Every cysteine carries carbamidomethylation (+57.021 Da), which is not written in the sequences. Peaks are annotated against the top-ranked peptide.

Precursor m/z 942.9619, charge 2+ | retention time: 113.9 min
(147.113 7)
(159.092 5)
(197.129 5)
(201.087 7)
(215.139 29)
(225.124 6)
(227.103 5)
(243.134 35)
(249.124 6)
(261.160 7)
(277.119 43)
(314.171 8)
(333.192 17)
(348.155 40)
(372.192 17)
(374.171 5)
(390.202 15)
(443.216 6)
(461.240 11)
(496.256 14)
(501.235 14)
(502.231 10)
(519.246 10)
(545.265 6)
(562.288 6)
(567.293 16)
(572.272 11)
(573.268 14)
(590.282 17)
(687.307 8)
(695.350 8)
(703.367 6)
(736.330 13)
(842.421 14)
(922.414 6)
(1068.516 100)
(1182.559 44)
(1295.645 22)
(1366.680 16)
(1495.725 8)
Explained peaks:
* 147.11 = y1+
* 159.09 = W immonium
* 201.09 = internal EA
* 215.14 = a2+
* 225.12 = b2-H2O+
* 227.10 = internal PE
* 243.13 = b2+
* 249.12 = internal FE-CO
* 261.16 = internal LF
* 277.12 = internal FE
* 314.17 = internal EAL
* 333.19 = y2+
* 348.16 = internal FEA
* 372.19 = b3-H2O+
* 374.17 = internal PEF
* 390.20 = b3+
* 461.24 = internal LFEA
* 496.26 = y3+
* 501.24 = b4-H2O+
* 502.23 = internal PEFQ
* 519.25 = b4+
* 562.29 = a5+
* 567.29 = y4+
* 572.27 = b5-H2O+
* 573.27 = internal PEFQA
* 590.28 = b5+
* 695.35 = y5+
* 703.37 = b6+
* 736.33 = internal PEFQAY
* 842.42 = y6+
* 1068.52 = y8+
* 1182.56 = y9+
* 1295.65 = y10+
* 1366.68 = y11+
* 1495.73 = y12+
Top candidate: ELFEALNPEFQAYWK 99%
Chemical formula: C91H125N19O25 | Theoretical neutral mass: 1883.9094 Da | Precursor error: -0.1 ppm | Matched intensity: 95% | Backbone bonds with an ion: 12 of 14 | Organism: Paracoccus denitrificans | Observed mass: 1883.909 Da | Stretches of unproven order: E1-L2, P8-E9

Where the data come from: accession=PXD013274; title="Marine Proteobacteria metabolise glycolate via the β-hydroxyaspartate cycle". The sample was taken from Paracoccus denitrificans PD1222. Mid-exponential cells in minimal medium with succinate or glycolate; SDS lysis with heat and sonication, TCEP reduction, iodoacetamide alkylation, SP3 cleanup, trypsin digestion, C18 desalting; LC-MS/MS on Q Exactive. Digestion of the proteins employed trypsin. Analysis was carried out on Q Exactive.